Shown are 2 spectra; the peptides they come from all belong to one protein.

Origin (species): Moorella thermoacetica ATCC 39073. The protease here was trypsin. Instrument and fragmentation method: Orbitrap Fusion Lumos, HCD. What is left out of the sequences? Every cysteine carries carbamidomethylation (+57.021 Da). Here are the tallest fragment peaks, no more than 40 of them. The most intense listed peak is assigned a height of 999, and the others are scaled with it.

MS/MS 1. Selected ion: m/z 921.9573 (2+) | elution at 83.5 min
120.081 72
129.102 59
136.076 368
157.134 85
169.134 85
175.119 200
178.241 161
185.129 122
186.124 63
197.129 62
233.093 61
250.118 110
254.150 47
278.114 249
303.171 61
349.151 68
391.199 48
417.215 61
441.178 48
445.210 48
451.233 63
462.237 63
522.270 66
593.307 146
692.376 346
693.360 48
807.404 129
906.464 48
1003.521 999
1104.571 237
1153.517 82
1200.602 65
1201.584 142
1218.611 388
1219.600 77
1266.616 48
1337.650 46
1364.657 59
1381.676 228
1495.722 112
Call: IAYNYNTPVDVAAFER (99%)
Ions assigned: imm. F = 120.081, imm. Y = 136.076, a2 = 157.134, internal PV-CO = 169.134, y1 = 175.119, b2 = 185.129, internal PV = 197.129, internal YN-CO = 250.118, internal YN = 278.114, internal AYN = 349.151, internal YNY = 441.178, b4-NH3 = 445.210, y3 = 451.233, b4 = 462.237, y4 = 522.270, y5 = 593.307, y6 = 692.376, y7 = 807.404, y8 = 906.464, y9 = 1003.521, y10 = 1104.571, y11-H2O = 1200.602, y11-NH3 = 1201.584, y11 = 1218.611, y12-NH3 = 1364.657, y12 = 1381.676, y13 = 1495.722

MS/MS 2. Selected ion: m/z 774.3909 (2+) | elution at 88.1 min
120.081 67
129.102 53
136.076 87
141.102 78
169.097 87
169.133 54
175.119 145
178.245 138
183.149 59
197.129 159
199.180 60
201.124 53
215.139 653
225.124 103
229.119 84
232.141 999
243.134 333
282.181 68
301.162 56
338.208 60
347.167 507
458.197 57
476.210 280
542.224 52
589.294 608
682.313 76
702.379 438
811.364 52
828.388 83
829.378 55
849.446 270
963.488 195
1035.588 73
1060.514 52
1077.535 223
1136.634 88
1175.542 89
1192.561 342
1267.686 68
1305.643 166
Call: ELLDNNFILEN(+0.98)GR (99%)
Ions assigned: imm. F = 120.081, y1 = 175.119, internal LD-CO = 201.124, a2 = 215.139, b2-H2O = 225.124, internal LD = 229.119, y2 = 232.141, b2 = 243.134, b3-H2O = 338.208, y3 = 347.167, y4-H2O = 458.197, y4 = 476.210, y5 = 589.294, y6 = 702.379, b7-H2O = 828.388, b7-NH3 = 829.378, y7 = 849.446, y8 = 963.488, y9-NH3 = 1060.514, y9 = 1077.535, y10-NH3 = 1175.542, y10 = 1192.561, y11 = 1305.643

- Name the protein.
  DNA methylase N-4/N-6 (Moth_0639, Q2RKS2).

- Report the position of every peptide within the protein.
  IAYNYNTPVDVAAFER (165-180), ELLDNNFILENGR (745-757).

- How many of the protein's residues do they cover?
  29 out of 852 residues (3%).